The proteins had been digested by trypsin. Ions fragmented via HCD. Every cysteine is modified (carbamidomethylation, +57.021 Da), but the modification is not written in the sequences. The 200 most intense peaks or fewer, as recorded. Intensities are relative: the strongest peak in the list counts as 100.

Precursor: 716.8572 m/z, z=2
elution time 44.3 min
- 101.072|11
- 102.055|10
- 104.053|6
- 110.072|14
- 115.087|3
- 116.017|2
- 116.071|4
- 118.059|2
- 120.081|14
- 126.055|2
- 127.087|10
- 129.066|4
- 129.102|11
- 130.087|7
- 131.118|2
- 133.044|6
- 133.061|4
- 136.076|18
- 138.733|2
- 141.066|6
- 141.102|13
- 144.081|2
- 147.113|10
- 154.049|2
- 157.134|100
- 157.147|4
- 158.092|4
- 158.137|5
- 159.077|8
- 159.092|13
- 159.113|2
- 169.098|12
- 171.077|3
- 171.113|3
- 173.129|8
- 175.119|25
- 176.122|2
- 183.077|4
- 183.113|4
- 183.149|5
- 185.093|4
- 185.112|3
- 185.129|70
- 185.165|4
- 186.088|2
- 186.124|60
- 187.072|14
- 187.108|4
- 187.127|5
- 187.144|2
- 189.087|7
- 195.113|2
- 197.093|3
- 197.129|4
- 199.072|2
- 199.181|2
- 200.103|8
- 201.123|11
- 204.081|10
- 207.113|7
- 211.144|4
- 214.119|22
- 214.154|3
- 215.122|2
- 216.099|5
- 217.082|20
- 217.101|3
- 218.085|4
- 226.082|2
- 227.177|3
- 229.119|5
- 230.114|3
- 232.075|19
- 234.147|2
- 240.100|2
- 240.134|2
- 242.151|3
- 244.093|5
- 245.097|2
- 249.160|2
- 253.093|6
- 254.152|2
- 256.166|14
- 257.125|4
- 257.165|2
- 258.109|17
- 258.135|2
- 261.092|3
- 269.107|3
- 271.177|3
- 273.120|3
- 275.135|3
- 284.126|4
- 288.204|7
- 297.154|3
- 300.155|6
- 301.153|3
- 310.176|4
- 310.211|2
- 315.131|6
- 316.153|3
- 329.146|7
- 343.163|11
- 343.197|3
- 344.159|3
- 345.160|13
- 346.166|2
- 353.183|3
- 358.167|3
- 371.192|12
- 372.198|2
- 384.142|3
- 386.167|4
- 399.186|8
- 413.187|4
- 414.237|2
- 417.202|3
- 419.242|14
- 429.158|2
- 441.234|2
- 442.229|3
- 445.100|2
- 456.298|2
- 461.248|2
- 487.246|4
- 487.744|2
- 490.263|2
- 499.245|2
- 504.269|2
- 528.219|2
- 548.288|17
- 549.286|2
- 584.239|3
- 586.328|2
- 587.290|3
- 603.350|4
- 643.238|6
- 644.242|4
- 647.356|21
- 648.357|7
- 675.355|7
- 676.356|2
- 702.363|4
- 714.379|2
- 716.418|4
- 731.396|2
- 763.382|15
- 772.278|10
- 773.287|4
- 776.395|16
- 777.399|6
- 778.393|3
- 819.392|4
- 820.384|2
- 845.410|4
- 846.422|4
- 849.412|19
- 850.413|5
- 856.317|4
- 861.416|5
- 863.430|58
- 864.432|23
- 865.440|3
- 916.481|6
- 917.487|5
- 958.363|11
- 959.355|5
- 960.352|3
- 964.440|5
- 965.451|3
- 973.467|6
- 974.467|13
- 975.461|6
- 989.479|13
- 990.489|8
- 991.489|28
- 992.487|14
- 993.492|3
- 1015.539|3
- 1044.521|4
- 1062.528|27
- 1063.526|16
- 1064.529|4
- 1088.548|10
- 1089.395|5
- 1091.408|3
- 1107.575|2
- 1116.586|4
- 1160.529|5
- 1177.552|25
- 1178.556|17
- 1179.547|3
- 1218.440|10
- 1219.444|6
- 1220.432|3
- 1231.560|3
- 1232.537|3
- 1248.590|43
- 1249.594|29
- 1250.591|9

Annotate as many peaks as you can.
175.119: y1
288.204: y2
419.242: y3
548.288: y4
647.356: y5
776.395: y6
863.430: y7
991.489: y8
1062.528: y9
1177.552: y10
1248.590: y11
185.129: b2
256.166: b3
371.192: b4
442.229: b5
158.092: y1-17
271.177: y2-17
974.467: y8-17
487.246: y8-18^2+
1044.521: y9-18
1160.529: y10-17
1231.560: y11-17
353.183: b4-18
157.134: a2
343.197: a4
414.237: a5
159.077: int AD-28
187.072: int AD
189.087: int SE-28
199.072: int SE-18
200.103: int AQ
201.123: int EV-28
216.099: int QS
217.082: int SE
229.119: int EV
258.109: int ADA
261.092: int EM
300.155: int IAD
315.131: int DAQ
316.153: int SEV
386.167: int ADAQ
101.072: Imm-Q
102.055: Imm-E
104.053: Imm-M
158.137: a2 13C
176.122: y1 13C
218.085: int SE 13C
372.198: b4 13C
487.744: y8-18^2+ 13C
549.286: y4 13C
648.357: y5 13C
777.399: y6 13C
864.432: y7 13C
865.440: y7 13C2
992.487: y8 13C
993.492: y8 13C2
1063.526: y9 13C
1064.529: y9 13C2
1178.556: y10 13C
1249.594: y11 13C
1250.591: y11 13C2

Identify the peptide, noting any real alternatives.
AIADAQSEVEMLR
Reliability: 99%

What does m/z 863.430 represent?
m/z 863.430 is due to y7, that is, the last 7 residues (SEVEMLR), charge 1+.

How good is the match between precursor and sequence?
By calculation the m/z is 716.8587, which means an error of -2.0 ppm.

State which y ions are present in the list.
y1, y2, y3, y4, y5, y6, y7, y8, y9, y10 and y11.